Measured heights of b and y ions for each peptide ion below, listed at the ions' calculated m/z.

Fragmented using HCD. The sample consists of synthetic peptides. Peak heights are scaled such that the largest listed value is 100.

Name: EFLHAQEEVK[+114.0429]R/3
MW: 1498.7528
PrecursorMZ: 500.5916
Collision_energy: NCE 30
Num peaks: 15
175.119 25 y1
209.132 3 y2²⁺
258.666 11 y3²⁺
277.118 4 b2
417.257 86 y2
516.325 100 y3
555.786 31 y8²⁺
612.328 27 y9²⁺
645.368 52 y4
685.862 12 y10²⁺
726.357 4 b6
774.410 30 y5
855.400 9 b7
973.506 15 y7
984.442 4 b8

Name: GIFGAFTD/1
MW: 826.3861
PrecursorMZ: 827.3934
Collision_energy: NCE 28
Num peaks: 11
171.113 4 b2
235.092 15 y2
318.181 8 b3
375.203 17 b4
382.161 26 y3
446.240 100 b5
453.198 7 y4
510.219 15 y5
593.308 91 b6
657.288 62 y6
694.356 47 b7

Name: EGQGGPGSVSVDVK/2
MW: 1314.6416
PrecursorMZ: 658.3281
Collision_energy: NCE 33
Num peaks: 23
147.113 55 y1
187.071 14 b2
246.181 51 y2
315.130 15 b3
361.208 65 y3
372.151 6 b4
429.173 5 b5
444.245 48 y9²⁺
460.277 19 y4
472.756 6 y10²⁺
501.267 1 y11²⁺
547.309 75 y5
646.377 31 y6
670.279 1 b8
733.409 22 y7
769.348 1 b9
790.430 25 y8
887.483 100 y9
944.505 45 y10
1001.526 67 y11
1070.475 3 b12
1169.543 2 b13
1186.606 2 y13

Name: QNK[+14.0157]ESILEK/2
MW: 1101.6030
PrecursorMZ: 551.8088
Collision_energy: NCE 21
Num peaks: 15
147.113 79 y1
243.109 7 b2
276.155 52 y2
389.239 29 y3
414.235 7 b7²⁺
478.756 35 b8²⁺
487.779 9 y8²⁺
514.262 10 b4
589.356 9 y5
714.378 34 b6
718.398 17 y6
827.462 54 b7
860.509 9 y7
956.505 100 b8
974.552 5 y8

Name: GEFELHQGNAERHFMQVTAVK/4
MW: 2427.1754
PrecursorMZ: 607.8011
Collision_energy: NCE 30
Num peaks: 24
147.113 14 y1
187.071 29 b2
246.181 6 y2
317.218 3 y3
334.140 3 b3
418.266 5 y4
463.182 2 b4
517.334 5 y5
572.626 2 y15³⁺
576.266 5 b5
608.835 2 y10²⁺
618.313 28 y16³⁺
645.393 6 y6
656.007 26 y17³⁺
673.356 2 y11²⁺
699.022 23 y18³⁺
708.874 5 y12²⁺
748.044 100 y19³⁺
753.348 5 b13²⁺
765.896 3 y13²⁺
794.407 23 y14²⁺
858.436 28 y15²⁺
926.965 12 y16²⁺
983.507 6 y17²⁺